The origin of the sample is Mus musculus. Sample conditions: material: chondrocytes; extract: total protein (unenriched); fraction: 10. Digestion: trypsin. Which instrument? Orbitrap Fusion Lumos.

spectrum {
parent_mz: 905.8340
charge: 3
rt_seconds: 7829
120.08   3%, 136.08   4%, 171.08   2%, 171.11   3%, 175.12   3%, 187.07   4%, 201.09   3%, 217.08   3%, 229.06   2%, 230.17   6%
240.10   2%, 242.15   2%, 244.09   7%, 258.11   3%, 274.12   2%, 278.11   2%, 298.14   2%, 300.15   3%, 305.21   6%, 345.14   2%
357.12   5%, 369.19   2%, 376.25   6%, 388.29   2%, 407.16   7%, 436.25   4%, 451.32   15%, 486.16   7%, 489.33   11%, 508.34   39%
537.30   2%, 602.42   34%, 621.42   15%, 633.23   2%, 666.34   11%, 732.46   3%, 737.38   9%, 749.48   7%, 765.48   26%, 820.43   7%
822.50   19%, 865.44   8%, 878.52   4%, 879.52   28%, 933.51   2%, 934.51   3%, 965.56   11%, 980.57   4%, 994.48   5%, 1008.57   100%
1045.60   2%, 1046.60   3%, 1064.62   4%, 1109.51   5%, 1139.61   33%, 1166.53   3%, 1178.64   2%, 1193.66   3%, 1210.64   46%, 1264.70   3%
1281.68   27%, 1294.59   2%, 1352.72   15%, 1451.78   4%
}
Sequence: (+304.21)-ALIYGGEMAAAVAEVSEQLGK(+304.21)
Confidence: secure, 99%
Modifications: a TMTpro tag on the N-terminus and a TMTpro tag on K21
Chemical formula: C108[13C]14H201N25[15N]4O37S
Share of listed intensity explained: 83%
Cleavages seen: 20 of 20
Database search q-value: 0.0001
Organism: Mus musculus
Observed mass: 2714.480 Da
Peak labels: 136.08 imm(Y) | 171.11 int(AV) | 187.07 int(GE) | 201.09 int(AE) | 217.08 int(SE) | 240.10 int(EQ-H2O) | 242.15 int(QL) | 244.09 int(GGE) | 258.11 int(EQ) | 274.12 int(MAA) | 278.11 int(YGG) | 300.15 int(VAE) | 305.21 cleaved tag | 345.14 int(SEQ) | 376.25 b1 | 407.16 int(YGGE) | 451.32 y1 | 489.33 b2 | 508.34 y2 | 602.42 b3 | 621.42 y3 | 732.46 y4-NH3 | 749.48 y4 | 765.48 b4 | 822.50 b5 | 878.52 y5 | 879.52 b6 | 965.56 y6 | 980.57 a7 | 1008.57 b7 | 1064.62 y7 | 1139.61 b8 | 1193.66 y8 | 1210.64 b9 | 1264.70 y9 | 1281.68 b10 | 1352.72 b11 | 1451.78 b12